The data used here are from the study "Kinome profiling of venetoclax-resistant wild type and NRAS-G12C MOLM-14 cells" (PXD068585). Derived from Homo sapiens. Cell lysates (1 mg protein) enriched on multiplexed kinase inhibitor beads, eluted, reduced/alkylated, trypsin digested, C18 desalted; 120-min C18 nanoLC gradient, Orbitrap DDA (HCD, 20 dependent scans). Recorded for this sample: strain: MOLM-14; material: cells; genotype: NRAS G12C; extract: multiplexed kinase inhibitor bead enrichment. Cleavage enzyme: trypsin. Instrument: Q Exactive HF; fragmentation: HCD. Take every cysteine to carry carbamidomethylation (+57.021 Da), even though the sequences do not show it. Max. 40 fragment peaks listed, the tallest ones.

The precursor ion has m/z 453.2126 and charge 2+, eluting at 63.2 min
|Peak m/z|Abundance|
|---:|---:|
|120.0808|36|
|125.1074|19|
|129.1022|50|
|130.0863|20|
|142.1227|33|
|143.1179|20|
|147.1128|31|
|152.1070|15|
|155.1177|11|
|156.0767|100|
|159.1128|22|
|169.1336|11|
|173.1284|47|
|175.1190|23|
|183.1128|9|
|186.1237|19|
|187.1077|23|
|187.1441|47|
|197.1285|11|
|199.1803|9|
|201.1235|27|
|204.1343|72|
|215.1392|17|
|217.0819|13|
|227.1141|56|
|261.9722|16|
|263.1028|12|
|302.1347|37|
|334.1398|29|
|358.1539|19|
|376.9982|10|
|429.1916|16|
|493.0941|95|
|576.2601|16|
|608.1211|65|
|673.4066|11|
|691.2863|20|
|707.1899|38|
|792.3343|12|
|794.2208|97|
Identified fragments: 156.0767 is y1; 227.1141 is y2; 358.1539 is y3; 429.1916 is y4; 576.2601 is y5; 691.2863 is y6; 792.3343 is y7; 215.1392 is b2; 197.1285 is b2-18; 187.1441 is a2; 334.1398 is DFA internal; 120.0808 is imm(F)
Rank 1: LTDFAMAH (confident)
Monoisotopic mass: 904.4113 Da
Precursor mass error: -0.7 ppm
Bonds covered: 7 of 7
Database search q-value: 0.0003
From protein: Interleukin-1 receptor-associated kinase 3 (IRAK3, Q9Y616)
Neutral mass: 904.411 Da
Termini: one end was not made by the enzyme
Order not fixed by the main ion series: none